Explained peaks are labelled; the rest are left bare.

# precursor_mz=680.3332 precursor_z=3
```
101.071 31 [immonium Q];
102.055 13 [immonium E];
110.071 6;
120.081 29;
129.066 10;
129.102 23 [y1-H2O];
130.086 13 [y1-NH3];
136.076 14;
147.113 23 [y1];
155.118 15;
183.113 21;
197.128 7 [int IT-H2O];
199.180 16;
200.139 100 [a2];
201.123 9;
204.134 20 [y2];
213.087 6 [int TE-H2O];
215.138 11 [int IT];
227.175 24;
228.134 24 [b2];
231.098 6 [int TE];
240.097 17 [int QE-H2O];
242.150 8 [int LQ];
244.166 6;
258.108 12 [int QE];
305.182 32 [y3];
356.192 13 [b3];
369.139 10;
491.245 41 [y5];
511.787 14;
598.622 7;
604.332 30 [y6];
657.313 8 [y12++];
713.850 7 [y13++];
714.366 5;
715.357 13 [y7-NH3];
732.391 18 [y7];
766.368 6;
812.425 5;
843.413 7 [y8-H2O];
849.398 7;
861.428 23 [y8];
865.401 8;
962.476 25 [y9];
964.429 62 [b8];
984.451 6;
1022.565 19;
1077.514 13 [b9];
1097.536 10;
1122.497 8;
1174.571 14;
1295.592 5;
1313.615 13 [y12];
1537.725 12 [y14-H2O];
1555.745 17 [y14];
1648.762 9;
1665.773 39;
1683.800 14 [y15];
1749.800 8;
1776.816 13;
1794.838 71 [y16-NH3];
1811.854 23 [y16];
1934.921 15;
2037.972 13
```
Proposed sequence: NLQQEITDLTEQLGETGK, carrying a sodium ion in place of a proton (+21.982 Da) at an undetermined site
Confidence in the match: 90%
Protein: Myosin heavy chain, fast skeletal muscle (myhb, F1QVX3)
Location: 1506-1523
Organism: Danio rerio
Neutral mass: 2037.978 Da

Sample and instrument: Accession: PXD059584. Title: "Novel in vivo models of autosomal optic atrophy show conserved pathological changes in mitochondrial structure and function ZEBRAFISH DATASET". The origin of the sample is Danio rerio. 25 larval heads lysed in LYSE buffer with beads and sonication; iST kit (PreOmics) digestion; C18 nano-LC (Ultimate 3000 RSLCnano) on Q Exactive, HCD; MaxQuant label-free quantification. Sample conditions: material: larval heads. Protease for the digest: trypsin. Instrument used: Q Exactive. Fragment m/z values are singly charged equivalents where a charge could be assigned, and as recorded otherwise.